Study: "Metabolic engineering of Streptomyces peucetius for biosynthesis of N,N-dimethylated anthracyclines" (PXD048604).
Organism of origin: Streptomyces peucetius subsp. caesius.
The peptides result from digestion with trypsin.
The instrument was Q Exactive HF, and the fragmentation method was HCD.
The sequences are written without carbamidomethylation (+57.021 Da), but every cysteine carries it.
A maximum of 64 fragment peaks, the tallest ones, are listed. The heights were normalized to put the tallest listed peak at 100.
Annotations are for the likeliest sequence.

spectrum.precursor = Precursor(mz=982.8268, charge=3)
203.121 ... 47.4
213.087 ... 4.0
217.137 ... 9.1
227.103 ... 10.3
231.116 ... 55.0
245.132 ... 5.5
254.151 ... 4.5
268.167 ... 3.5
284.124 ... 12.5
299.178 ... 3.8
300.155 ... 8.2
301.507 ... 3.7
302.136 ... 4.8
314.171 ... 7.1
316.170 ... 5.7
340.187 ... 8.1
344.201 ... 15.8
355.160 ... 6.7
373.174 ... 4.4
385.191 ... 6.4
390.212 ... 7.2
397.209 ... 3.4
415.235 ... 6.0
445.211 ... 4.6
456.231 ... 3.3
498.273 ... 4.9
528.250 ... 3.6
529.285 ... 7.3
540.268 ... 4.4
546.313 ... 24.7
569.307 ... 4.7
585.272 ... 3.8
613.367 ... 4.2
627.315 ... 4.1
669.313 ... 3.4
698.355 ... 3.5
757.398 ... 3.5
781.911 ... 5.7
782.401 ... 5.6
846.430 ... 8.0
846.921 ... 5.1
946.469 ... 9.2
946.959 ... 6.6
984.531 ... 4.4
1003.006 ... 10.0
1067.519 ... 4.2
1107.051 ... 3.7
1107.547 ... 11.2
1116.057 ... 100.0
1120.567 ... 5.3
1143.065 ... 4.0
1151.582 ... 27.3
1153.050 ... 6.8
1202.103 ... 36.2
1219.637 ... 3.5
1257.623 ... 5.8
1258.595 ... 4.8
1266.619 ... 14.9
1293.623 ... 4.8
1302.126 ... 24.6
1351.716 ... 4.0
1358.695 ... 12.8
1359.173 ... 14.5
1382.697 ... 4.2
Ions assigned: y3 (390.212) | y4 (546.313) | y9(2+) (569.307) | y12(2+) (781.911) | y13(2+) (846.430) | y15(2+) (946.469) | y16(2+) (1003.006) | y17(2+) (1067.519) | y18(2+) (1116.057) | y19(2+) (1151.582) | y20(2+) (1202.103) | y21(2+) (1266.619) | y22(2+) (1302.126) | y23(2+) (1358.695) | b2 (231.116) | b3 (344.201) | b4 (415.235) | y4-17 (529.285) | y6-17 (757.398) | y9-17 (1120.567) | y10-17 (1219.637) | y11-17 (1382.697) | y18-18(2+) (1107.051) | y18-17(2+) (1107.547) | y19-17(2+) (1143.065) | y21-18(2+) (1257.623) | y22-17(2+) (1293.623) | b6-18 (627.315) | b7-18 (698.355) | a2 (203.121) | internal MI-28 (217.137) | internal PE (227.103) | internal MI (245.132) | internal AET-18 (284.124) | internal AET (302.136) | internal IAE (314.171) | internal MIA (316.170) | internal PEI (340.187) | internal AETA (373.174) | internal MIAE (445.211) | internal PEIAE (540.268) | internal PEIAEE (669.313)
Putative IDs:
  VMIAETAPEIAEEYYVSYLLDRTNR 99%
Modifications: none
Chemical formula: C131H204N32O43S
Explained intensity: 83%
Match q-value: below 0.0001
Precursor neutral mass: 2945.459 Da
Residues whose order the peaks leave open: V1-M2, A11-E12, Y14-V16, S17-D21, T23-R25